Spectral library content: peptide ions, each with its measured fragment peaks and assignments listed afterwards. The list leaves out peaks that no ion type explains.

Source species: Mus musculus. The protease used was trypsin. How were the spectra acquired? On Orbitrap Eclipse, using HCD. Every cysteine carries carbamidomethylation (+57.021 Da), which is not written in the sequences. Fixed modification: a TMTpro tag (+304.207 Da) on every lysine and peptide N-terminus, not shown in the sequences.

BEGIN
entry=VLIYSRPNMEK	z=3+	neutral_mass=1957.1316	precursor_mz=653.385
# m/z	rel. int. [%]	annotation
136.076	28	Y immonium
305.215	60	intact tag
376.288	42	a1
404.283	100	b1
451.320	45	y1
461.753	12	y5(2+)
517.367	73	b2
518.828	52	b6(2+)
580.364	23	y2
630.452	79	b3
647.380	7	precursor-H2O(3+)
664.852	24	y8(2+)
711.403	19	y3
721.394	18	y9(2+)
754.417	34	b10(2+)
777.936	73	y10(2+)
793.514	31	b4
808.422	9	y4-NH3
880.545	9	b5
922.499	68	y5
1019.623	16	b6-NH3
1036.645	9	b6
1328.698	20	y8
1554.861	13	y10
END
Certainty: confident

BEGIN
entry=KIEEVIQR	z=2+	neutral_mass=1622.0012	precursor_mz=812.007
# m/z	rel. int. [%]	annotation
112.087	7	R-NH3 immonium
175.119	100	y1
286.150	14	y2-NH3
303.177	15	y2
305.214	32	intact tag
416.261	20	y3
515.330	58	y4
554.846	44	b4(2+)
604.380	45	b5(2+)
644.372	63	y5
660.921	32	b6(2+)
724.956	11	b7(2+)
737.518	36	b1
773.417	15	y6
803.494	85	precursor-NH3(2+)
886.498	27	y7
979.643	20	b3
1108.684	20	b4
1207.751	14	b5
1320.832	17	b6
END
Certainty: confident

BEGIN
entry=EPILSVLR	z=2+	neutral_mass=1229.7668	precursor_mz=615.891
# m/z	rel. int. [%]	annotation
157.108	2	y1-H2O
158.093	7	y1-NH3
175.119	51	y1
271.177	15	y2-NH3
282.181	3	int(LSV-H2O)
288.203	6	y2
300.192	4	int(LSV)
305.215	6	intact tag
324.228	13	int(PIL)
370.245	3	y3-NH3
387.272	4	y3
406.262	12	a1
411.260	11	int(PILS)
413.275	1	int(ILSV)
434.257	56	b1
456.294	2	y4-H2O
457.278	3	y4-NH3
474.304	8	y4
510.329	4	int(PILSV)
531.310	7	b2
570.360	2	y5-NH3
587.388	7	y5
606.886	7	precursor-H2O(2+)
623.412	3	int(PILSVL)
644.394	32	b3
700.474	2	y6
757.478	13	b4
779.515	3	y7-H2O
780.498	10	y7-NH3
797.524	100	y7
816.512	2	a5
826.500	17	b5-H2O
844.510	20	b5
925.567	9	b6-H2O
943.578	7	b6
END
Certainty: confident

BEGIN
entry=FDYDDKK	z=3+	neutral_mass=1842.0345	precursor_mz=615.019
# m/z	rel. int. [%]	annotation
120.081	10	F immonium
305.215	100	intact tag
424.289	20	a1
442.315	58	y2(2+)
451.321	98	y1
452.283	41	b1
499.829	40	y3(2+)
567.311	93	b2
609.016	12	precursor-H2O(3+)
638.874	45	y5(2+)
696.388	19	y6(2+)
730.373	17	b3
845.401	54	b4
960.429	88	b5
END
Certainty: confident